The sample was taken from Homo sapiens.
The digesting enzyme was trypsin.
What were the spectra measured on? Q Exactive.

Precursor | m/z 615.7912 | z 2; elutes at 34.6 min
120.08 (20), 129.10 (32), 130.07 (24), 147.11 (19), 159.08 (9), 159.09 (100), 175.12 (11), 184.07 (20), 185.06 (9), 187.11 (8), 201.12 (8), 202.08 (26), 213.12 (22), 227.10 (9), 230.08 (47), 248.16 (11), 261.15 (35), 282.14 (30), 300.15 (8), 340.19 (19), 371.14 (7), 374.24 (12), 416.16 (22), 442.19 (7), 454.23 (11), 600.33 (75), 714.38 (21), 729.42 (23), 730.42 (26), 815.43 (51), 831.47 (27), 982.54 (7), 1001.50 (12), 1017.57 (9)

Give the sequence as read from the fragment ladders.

Precursor m/z = 615.7912, charge = 2+, neutral mass = 1229.568 Da.

y series | from C-terminus | start H2O + H+ (19.018):
y1 147.11: +128.09 = K
y2 261.15: +114.04 = N
y3 374.24: +113.09 = L/I
y5 600.33: +226.09 = possibly E + P
y6 714.38: +114.05 = N
y7 815.43: +101.05 = T
y8 1001.50: +186.07 = W
Mass difference, last y ion to MH+: 229.08 = possibly D + N

b ions in order from the N-terminus, measured from a proton (1.007):
b2 230.08: +229.07 = possibly D + N
b3 416.16: +186.08 = W

Result: [229.07]WTN[226.09]LNK, incomplete where a mass is shown. Each L may be isoleucine.

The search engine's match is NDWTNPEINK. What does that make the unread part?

229.07: ND, 229.070 by calculation
226.09: PE, 226.095 by calculation
Its calculated mass is 1229.568 Da, and the precursor gives 1229.568.

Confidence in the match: confident, 99%
Annotated peaks: 129.10 y1-H2O, 147.11 y1, 159.09 imm W, 202.08 a2, 227.10 int. PE, 230.08 b2, 261.15 y2, 340.19 int. PEI, 374.24 y3, 416.16 b3, 442.19 int. TNPE, 454.23 int. NPEI, 600.33 y5, 714.38 y6, 815.43 y7, 1001.50 y8